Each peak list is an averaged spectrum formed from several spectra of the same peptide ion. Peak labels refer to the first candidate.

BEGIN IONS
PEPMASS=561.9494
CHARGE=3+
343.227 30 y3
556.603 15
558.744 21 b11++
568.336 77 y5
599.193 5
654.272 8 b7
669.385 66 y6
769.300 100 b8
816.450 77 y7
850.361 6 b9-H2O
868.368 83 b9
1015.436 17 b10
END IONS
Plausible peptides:
1. LGHGN(deam)SSDVFTPQPVK 90%
PTMs: deamidation on N5
Bond coverage: 6 of 15

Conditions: The biological material was derived from Zea mays. Which fragmentation method? CID.